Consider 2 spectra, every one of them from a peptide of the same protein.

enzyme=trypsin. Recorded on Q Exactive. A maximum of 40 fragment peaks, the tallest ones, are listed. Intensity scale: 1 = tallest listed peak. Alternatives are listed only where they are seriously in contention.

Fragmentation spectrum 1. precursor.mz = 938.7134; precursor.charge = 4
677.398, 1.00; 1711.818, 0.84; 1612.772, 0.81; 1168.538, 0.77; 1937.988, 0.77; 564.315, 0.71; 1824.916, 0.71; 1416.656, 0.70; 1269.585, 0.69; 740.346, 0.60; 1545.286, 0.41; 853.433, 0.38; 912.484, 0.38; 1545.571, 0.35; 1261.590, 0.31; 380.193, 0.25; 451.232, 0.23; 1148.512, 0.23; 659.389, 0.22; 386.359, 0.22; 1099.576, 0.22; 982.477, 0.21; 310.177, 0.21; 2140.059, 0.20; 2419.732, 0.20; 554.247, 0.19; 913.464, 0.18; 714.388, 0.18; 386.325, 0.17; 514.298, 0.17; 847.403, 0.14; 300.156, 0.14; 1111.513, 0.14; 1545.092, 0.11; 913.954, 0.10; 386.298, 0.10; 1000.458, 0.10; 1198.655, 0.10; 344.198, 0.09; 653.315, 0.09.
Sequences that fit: {"EIHALLPDESKEYADLLMAPVFTGEELSVDEYK": "99%"}
Peak annotations: internal ADL = 300.16; y2 = 310.18; internal PVF = 344.20; b3 = 380.19; b4 = 451.23; y4 = 554.25; b5 = 564.32; y5 = 653.32; b6-H2O = 659.39; b6 = 677.40; y6 = 740.35; b15-H2O++ = 847.40; y7 = 853.43; y8 = 982.48; y9 = 1111.51; y10 = 1168.54; y11 = 1269.59; y12 = 1416.66; y14 = 1612.77; b15 = 1711.82; b16 = 1824.92; b17 = 1937.99; b19 = 2140.06

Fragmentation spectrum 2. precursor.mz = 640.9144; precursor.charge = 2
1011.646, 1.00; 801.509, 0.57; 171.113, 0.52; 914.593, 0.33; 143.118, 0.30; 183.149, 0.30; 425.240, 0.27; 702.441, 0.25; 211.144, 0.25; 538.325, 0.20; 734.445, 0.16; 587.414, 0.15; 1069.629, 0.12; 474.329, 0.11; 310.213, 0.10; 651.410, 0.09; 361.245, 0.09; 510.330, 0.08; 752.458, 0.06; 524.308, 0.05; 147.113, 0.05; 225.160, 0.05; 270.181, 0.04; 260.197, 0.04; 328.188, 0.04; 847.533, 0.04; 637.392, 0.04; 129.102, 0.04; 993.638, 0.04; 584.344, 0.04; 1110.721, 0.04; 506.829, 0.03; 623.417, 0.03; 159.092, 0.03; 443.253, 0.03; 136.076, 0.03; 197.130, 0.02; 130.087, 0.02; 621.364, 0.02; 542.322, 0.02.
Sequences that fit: {"AVVPLVDILTLK": "99%"}
Peak annotations: y1-H2O = 129.10; y1-NH3 = 130.09; a2 = 143.12; y1 = 147.11; b2 = 171.11; internal PL-CO = 183.15; internal VP = 197.13; internal PL = 211.14; y2 = 260.20; b3 = 270.18; internal VPL = 310.21; internal LVD = 328.19; y3 = 361.25; internal PLVD = 425.24; internal DILT = 443.25; y4 = 474.33; internal PLVDI = 538.33; y5 = 587.41; internal PLVDIL = 651.41; y6 = 702.44; y7 = 801.51; y8 = 914.59; y9-H2O = 993.64; y9 = 1011.65; y10 = 1110.72

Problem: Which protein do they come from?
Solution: Lipoprotein (FUT82_06000, A0A0B7GR82, Treponema phagedenis).

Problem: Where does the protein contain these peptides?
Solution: EIHALLPDESKEYADLLMAPVFTGEELSVDEYK (130-162), AVVPLVDILTLK (214-225).

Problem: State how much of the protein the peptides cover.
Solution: That is 45 of 239 residues, so 19%.